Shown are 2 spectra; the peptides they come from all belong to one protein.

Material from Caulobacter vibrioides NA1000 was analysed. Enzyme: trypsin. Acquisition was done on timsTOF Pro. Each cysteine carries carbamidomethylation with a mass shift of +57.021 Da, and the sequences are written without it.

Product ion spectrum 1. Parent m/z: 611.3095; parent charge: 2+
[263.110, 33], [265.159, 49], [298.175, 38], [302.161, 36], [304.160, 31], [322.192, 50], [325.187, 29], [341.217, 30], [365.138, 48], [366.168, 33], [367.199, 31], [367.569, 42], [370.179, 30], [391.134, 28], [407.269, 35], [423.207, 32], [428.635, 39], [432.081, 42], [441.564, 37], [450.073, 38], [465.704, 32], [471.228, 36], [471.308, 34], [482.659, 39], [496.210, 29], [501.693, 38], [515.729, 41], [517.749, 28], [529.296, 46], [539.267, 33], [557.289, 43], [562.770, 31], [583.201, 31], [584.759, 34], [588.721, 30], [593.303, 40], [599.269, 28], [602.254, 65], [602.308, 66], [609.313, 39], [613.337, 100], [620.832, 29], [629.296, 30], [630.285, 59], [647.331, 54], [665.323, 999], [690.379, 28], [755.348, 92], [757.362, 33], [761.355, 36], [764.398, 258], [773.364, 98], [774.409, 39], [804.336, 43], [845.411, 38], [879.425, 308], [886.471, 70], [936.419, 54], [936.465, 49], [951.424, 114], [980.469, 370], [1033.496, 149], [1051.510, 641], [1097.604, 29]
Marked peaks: 665.323 (y5+), 1051.510 (y9+), 980.469 (y8+), 879.425 (y7+), 764.398 (y6+), 1033.496 (y9-H2O+), 602.308 (p-H2O++), 529.296 (a6+), 557.289 (b6+), 298.175 (internal-VPT), 304.160 (y2+), 325.187 (b4-H2O+), 517.749 (y9-NH3++)
Rank 1: GIATDVPTYER [99%]

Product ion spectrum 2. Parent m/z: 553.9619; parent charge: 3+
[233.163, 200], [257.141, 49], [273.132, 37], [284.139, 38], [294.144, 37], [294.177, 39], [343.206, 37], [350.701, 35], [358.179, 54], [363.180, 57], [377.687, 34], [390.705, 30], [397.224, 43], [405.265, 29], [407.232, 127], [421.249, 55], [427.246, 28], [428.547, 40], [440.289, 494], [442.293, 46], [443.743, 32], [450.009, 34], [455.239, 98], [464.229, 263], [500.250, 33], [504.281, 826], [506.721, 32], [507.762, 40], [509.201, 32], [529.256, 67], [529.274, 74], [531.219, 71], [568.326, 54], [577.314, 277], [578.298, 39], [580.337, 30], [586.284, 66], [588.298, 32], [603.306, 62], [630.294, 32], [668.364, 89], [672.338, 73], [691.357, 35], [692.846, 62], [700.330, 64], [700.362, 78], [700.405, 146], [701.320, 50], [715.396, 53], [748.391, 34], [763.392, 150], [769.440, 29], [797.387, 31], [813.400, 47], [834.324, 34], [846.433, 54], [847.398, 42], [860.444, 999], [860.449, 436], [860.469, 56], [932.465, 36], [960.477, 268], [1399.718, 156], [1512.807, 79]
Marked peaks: 504.281 (y4+), 440.289 (y4-CH4SO+), 960.477 (b8+), 233.163 (a2+), 1399.718 (y12+), 700.405 (y6+), 407.232 (y3+), 455.239 (internal-GLHF), 668.364 (y12-CH4SO++), 1512.807 (y13+), 700.362 (y12++), 529.274 (b9++), 529.256 (internal-LHFM), 358.179 (internal-PLM(ox)), 568.326 (b5+), 846.433 (b7+), 715.396 (b6+), 294.144 (y2+), 350.701 (y6++), 748.391 (b13-H2O++)
Rank 1: FIGLHFMNPVPLM(ox)K [99%]
Further peaks fit a co-eluting peptide: FVPWITGMR [z=2] - 363.180 (y3+), 464.229 (y4+), 577.314 (y5+), 763.392 (y6+), 860.444 (y7+), 932.465 (b8+)

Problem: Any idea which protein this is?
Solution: 3-hydroxybutyryl-CoA dehydrogenase (CCNA_00752, A0A0H3C7Q1).

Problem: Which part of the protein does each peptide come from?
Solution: FIGLHFMNPVPLMK (137-150), GIATDVPTYER (157-167).

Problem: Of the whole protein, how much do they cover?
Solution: Covered residues: 25/292 (9%).